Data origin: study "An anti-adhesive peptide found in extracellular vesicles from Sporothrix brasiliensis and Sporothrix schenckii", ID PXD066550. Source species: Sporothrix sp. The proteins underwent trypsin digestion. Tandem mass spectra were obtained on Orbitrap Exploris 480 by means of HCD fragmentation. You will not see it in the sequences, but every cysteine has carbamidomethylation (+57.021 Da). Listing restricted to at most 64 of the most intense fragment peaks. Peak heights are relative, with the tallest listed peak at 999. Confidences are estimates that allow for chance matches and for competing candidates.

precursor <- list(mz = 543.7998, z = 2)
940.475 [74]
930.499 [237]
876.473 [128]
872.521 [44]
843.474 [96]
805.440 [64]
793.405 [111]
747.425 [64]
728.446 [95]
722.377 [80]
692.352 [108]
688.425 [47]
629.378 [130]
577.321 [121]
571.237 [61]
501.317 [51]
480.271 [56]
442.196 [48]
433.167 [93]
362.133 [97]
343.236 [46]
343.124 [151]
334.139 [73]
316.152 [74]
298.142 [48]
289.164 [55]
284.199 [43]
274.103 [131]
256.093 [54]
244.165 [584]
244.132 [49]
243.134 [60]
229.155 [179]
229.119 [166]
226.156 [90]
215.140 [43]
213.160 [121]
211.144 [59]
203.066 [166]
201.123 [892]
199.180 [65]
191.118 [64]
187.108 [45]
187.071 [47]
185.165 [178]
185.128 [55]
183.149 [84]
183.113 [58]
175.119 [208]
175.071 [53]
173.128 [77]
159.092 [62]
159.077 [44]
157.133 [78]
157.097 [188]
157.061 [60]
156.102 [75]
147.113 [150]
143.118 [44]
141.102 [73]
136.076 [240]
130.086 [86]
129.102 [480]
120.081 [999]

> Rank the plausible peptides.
{"[+43.0058]-LSDVQNVLR": "85%"}

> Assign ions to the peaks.
a1+ (129.10), b1+ (157.10), y1+ (175.12), b2+ (244.13), y4+ (501.32), y5+ (629.38), y6+ (728.45), y7+ (843.47), y8+ (930.50)